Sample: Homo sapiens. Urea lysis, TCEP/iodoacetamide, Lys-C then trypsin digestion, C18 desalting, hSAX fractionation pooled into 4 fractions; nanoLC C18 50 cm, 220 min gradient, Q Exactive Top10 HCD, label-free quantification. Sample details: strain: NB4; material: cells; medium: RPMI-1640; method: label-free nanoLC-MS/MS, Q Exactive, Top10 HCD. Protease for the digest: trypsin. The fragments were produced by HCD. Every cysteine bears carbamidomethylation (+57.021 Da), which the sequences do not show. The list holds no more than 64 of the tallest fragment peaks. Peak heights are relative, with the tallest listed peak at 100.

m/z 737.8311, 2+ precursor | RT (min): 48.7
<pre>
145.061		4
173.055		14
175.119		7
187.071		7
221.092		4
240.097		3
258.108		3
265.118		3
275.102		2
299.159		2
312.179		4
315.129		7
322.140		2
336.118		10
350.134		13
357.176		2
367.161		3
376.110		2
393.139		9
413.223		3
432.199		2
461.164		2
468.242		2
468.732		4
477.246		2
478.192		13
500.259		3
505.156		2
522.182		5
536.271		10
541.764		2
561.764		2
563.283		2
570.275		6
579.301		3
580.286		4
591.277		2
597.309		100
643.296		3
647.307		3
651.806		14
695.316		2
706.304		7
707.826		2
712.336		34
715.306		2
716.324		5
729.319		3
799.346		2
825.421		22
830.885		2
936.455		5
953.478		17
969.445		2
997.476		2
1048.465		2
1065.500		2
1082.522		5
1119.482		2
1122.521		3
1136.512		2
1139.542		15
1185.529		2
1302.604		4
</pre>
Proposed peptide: (+43.01)-EYGEQIDPSTHR - firm, 99%
Chemical formula: C61H91N19O24; Explained intensity: 84%; From protein: Protein canopy homolog 2 (CNPY2, Q9Y2B0); Measured neutral mass: 1473.648 Da
Ion assignments:
| m/z | ion |
|---|---|
| 145.061 | a1 |
| 173.055 | b1 |
| 175.119 | y1 |
| 187.071 | internal GE |
| 221.092 | internal YG |
| 240.097 | internal EQ-H2O |
| 258.108 | internal EQ |
| 312.179 | y2 |
| 315.129 | internal GEQ |
| 336.118 | b2 |
| 350.134 | internal YGE |
| 357.176 | internal QID |
| 393.139 | b3 |
| 413.223 | y3 |
| 468.242 | y8-H2O++ |
| 468.732 | y8-NH3++ |
| 477.246 | y8++ |
| 478.192 | internal YGEQ |
| 500.259 | y4 |
| 522.182 | b4 |
| 541.764 | y9++ |
| 561.764 | y10-NH3++ |
| 570.275 | y10++ |
| 579.301 | y5-H2O |
| 580.286 | y5-NH3 |
| 597.309 | y5 |
| 643.296 | y11-NH3++ |
| 651.806 | y11++ |
| 695.316 | y6-NH3 |
| 712.336 | y6 |
| 729.319 | precursor-NH3++ |
| 825.421 | y7 |
| 936.455 | y8-NH3 |
| 953.478 | y8 |
| 1065.500 | y9-NH3 |
| 1082.522 | y9 |
| 1122.521 | y10-NH3 |
| 1139.542 | y10 |
| 1302.604 | y11 |